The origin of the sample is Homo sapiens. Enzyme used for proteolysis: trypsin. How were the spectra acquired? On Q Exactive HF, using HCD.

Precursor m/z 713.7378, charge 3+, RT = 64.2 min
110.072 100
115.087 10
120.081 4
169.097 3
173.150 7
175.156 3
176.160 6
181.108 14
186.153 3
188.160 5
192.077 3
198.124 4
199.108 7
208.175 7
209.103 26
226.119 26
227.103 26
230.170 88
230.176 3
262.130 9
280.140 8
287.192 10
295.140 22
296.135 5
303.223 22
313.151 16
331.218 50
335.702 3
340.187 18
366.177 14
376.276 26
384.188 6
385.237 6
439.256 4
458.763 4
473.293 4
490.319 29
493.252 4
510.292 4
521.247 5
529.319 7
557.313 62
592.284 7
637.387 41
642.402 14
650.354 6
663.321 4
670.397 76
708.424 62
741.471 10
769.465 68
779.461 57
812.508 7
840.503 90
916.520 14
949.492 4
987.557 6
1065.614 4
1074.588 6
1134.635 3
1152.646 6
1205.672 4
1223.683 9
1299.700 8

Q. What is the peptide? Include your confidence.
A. (+229.16)-TPEIVAPQSAHAAFNK(+229.16)
How sure: 0.99

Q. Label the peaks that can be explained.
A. imm. H = 110.07 | imm. F = 120.08 | AP internal = 169.10 | AH-CO internal = 181.11 | PQ-CO internal = 198.12 | PE-CO internal = 199.11 | AH internal = 209.10 | PQ internal = 226.12 | PE internal = 227.10 | intact tag = 230.17 | AHA internal = 280.14 | PQS-H2O internal = 295.14 | SAH internal = 296.14 | a1 = 303.22 | PQS internal = 313.15 | b1 = 331.22 | PEI internal = 340.19 | y1 = 376.28 | APQS internal = 384.19 | PEIV internal = 439.26 | y6^2+ = 458.76 | y2-NH3 = 473.29 | y2 = 490.32 | PEIVA internal = 510.29 | PQSAH internal = 521.25 | a3 = 529.32 | b3 = 557.31 | PQSAHA internal = 592.28 | y3 = 637.39 | a4 = 642.40 | y10^2+ = 650.35 | b4 = 670.40 | y4 = 708.42 | a5 = 741.47 | b5 = 769.47 | y5 = 779.46 | a6 = 812.51 | b6 = 840.50 | y6 = 916.52 | y7 = 987.56 | b8 = 1065.61 | y8 = 1074.59 | b9-H2O = 1134.64 | b9 = 1152.65 | b10-H2O = 1205.67 | b10 = 1223.68 | y10 = 1299.70

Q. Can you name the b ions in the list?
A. b1, b3, b4, b5, b6, b8, b9 and b10.